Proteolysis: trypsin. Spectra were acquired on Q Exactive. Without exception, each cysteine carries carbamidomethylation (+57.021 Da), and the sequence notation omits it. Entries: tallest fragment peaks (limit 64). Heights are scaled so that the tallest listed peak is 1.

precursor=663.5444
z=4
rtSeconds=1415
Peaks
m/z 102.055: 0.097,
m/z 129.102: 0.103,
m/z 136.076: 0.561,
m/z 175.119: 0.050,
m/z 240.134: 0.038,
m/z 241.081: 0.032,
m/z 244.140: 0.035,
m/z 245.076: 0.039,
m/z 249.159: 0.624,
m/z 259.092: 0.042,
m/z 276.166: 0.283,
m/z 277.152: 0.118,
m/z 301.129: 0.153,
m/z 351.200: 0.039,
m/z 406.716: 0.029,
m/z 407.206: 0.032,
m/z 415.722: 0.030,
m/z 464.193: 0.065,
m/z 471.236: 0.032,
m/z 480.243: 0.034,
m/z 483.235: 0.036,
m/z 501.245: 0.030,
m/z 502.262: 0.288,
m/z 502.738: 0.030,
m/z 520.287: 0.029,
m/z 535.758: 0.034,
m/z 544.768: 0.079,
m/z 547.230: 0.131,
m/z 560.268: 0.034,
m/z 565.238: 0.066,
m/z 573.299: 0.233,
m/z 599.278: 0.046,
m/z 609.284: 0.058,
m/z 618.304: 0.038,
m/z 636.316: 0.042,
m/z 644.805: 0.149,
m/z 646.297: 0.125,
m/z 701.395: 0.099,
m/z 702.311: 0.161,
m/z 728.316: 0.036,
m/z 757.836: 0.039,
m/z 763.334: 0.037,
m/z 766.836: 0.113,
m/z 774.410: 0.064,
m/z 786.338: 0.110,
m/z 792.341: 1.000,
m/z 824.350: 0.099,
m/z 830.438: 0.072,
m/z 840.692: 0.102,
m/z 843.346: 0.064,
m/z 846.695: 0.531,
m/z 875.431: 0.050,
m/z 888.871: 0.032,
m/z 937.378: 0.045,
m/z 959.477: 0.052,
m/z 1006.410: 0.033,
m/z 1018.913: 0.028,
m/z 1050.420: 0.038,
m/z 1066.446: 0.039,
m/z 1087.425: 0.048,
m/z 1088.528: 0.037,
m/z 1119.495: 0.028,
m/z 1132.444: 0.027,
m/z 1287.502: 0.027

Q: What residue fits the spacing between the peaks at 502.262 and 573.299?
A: gap=71.037; residue=alanine (A); residue mass=71.037

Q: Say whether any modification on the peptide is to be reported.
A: The answer is no.

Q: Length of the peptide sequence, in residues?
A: 22 amino acid residues.

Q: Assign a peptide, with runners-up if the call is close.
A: LYSRPEEEDEDAEEEEKAPETR [99%]

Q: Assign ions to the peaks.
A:
E immonium: 102.055
Y immonium: 136.076
y1: 175.119
EE-H2O internal: 241.081
SR internal: 244.140
ED internal: 245.076
a2: 249.159
EE internal: 259.092
y2: 276.166
b2: 277.152
y6^2: 351.200
y7-H2O^2: 406.716
y7-NH3^2: 407.206
y7^2: 415.722
y8-H2O^2: 471.236
y8^2: 480.243
y4: 502.262
b8^2: 502.738
b4: 520.287
y9-H2O^2: 535.758
y9^2: 544.768
y5: 573.299
y10^2: 609.284
y11^2: 644.805
y6: 701.395
y12^2: 702.311
y13-H2O^2: 757.836
y19^3: 763.334
y13^2: 766.836
y20^3: 792.341
y14^2: 824.350
y7: 830.438
y21^3: 846.695
b7: 875.431
y15^2: 888.871
y8: 959.477
y18^2: 1066.446
y9: 1088.528
b9: 1119.495

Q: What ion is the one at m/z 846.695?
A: That peak, m/z 846.695, is y21^3: the last 21 residues (YSRPEEEDEDAEEEEKAPETR), charge 3+.